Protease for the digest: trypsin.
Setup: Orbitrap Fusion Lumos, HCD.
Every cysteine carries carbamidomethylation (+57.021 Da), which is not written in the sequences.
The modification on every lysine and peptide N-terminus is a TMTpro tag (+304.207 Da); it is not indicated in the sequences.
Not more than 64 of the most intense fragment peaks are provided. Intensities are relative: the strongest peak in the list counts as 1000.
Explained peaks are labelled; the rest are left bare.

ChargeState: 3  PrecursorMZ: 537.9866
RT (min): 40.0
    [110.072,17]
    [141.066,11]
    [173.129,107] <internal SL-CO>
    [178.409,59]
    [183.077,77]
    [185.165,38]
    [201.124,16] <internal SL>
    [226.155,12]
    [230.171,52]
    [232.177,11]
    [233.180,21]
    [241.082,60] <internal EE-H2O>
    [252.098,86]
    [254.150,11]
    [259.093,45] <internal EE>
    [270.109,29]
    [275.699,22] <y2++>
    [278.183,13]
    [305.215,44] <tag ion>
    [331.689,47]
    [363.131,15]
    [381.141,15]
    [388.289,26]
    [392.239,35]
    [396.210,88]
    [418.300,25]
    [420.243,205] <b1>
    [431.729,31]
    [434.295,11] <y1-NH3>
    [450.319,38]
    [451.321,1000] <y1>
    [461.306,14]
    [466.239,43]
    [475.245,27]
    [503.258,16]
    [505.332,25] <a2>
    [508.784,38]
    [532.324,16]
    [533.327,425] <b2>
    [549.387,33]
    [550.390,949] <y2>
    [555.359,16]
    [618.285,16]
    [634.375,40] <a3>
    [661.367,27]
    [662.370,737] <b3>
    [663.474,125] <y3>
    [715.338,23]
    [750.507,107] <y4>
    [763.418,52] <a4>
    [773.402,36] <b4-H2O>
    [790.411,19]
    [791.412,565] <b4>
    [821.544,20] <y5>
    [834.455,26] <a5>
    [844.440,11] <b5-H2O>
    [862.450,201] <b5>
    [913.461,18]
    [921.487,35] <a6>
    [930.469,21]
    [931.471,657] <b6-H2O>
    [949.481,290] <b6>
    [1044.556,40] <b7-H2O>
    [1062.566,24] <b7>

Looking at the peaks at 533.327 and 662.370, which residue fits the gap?
A difference of 129.043 is observed; it matches glutamate (E), residue mass 129.043.

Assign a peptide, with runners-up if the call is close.
DIEEASLVK
Posterior probability: 0.99

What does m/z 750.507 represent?
m/z 750.507: y4, the last 4 residues (SLVK), charge 1+.